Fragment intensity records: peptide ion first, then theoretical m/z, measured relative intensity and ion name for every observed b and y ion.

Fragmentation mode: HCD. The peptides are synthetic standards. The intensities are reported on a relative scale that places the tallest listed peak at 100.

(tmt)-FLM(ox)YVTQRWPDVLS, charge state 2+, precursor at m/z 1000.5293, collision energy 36
219.134   5 [y2]
377.239   95 [b1]
490.323   57 [b2]
530.282   11 [y5]
637.358   11 [b3]
642.852   12 [b8^2]
716.361   11 [y6]
735.892   8 [b9^2]
800.421   14 [b4]
841.932   40 [b11^2]
872.462   9 [y7]
891.466   6 [b12^2]
899.490   11 [b5]
948.008   8 [b13^2]
1000.521   100 [y8]
1101.569   17 [y9]
1128.596   5 [b7]
1200.637   12 [y10]
1363.700   15 [y11]
1781.925   6 [b12]

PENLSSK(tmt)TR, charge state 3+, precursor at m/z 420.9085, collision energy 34
175.119   77 [y1]
227.103   25 [b2]
276.167   4 [y2]
341.146   10 [b3]
404.248   21 [y5^2]
460.790   18 [y6^2]
517.811   79 [y7^2]
582.333   100 [y8^2]
807.489   10 [y5]

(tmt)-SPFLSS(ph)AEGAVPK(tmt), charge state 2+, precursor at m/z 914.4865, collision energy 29
317.202   27 [b1]
376.276   10 [y1]
414.255   1 [b2]
473.328   100 [y2]
561.323   9 [b3]
572.397   7 [y3]
643.434   3 [y4]
674.407   13 [b4]
700.456   9 [y5]
756.389   2 [y12^2]
761.440   6 [b5]
900.535   8 [y7]
1067.534   1 [y8]
1154.566   2 [y9]
1256.576   3 [b10]
1355.645   7 [b11]

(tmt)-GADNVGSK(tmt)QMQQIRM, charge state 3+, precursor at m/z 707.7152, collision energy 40
150.058   4 [y1]
287.192   22 [b1]
306.159   15 [y2]
358.229   22 [b2]
419.243   9 [y3]
473.256   100 [b3]
547.302   11 [y4]
587.299   75 [b4]
594.343   35 [b8^2]
658.372   75 [b9^2]
675.361   23 [y5]
686.367   23 [b5]
689.878   4 [y9^2]
718.389   10 [y10^2]
723.892   16 [b10^2]
743.389   19 [b6]
767.923   6 [y11^2]
787.922   25 [b11^2]
806.401   10 [y6]
824.945   19 [y12^2]
830.421   13 [b7]
851.951   14 [b12^2]
882.458   4 [y13^2]
908.493   13 [b13^2]
917.977   21 [y14^2]
934.460   10 [y7]